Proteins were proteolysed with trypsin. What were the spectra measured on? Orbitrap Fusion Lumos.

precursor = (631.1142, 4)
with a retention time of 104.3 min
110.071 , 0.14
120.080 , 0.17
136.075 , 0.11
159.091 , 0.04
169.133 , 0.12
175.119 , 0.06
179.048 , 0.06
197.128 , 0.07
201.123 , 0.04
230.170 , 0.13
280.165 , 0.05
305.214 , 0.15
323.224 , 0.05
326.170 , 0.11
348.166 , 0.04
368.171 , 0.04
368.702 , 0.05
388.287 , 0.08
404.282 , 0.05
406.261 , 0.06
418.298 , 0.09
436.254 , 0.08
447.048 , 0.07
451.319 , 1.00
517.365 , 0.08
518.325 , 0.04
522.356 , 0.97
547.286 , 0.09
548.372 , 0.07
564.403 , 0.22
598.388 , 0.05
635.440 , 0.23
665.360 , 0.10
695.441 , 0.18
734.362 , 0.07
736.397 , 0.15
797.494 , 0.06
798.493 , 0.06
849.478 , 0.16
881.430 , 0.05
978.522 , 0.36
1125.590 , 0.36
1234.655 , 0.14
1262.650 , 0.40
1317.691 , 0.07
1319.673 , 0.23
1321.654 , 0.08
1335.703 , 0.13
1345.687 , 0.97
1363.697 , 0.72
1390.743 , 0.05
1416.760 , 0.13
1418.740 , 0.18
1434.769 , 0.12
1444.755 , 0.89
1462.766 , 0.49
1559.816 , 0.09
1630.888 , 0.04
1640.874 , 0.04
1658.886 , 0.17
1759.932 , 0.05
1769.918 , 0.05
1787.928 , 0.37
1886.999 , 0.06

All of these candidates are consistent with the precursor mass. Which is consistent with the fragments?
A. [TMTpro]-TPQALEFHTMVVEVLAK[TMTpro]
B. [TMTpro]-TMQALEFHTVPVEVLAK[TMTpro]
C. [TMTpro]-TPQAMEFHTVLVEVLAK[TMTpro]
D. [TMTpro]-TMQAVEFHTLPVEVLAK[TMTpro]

Candidate B.

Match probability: 0.99
Fragment annotation: {"y(1)+": 451.319, "y(2)+": 522.356, "b(9)-H2O+": 1345.687, "b(10)-H2O+": 1444.755, "b(9)+": 1363.697, "b(10)+": 1462.766, "b(8)+": 1262.650, "b(13)+": 1787.928, "b(7)+": 1125.590, "b(6)+": 978.522, "y(3)+": 635.440, "b(12)+": 1658.886, "F immonium": 120.080, "b(5)+": 849.478, "cleaved tag": 305.214, "b(4)+": 736.397, "H immonium": 110.071, "a(8)+": 1234.655, "a(9)+": 1335.703, "internal-VP-CO": 169.133, "a(10)+": 1434.769, "internal-PVE": 326.170, "b(3)+": 665.360, "b(11)+": 1559.816, "internal-VP": 197.128, "b(14)+": 1886.999, "b(1)+": 406.261, "b(13)-H2O+": 1769.918, "a(13)+": 1759.932, "internal-TV": 201.123, "b(12)-H2O+": 1640.874, "a(12)+": 1630.888}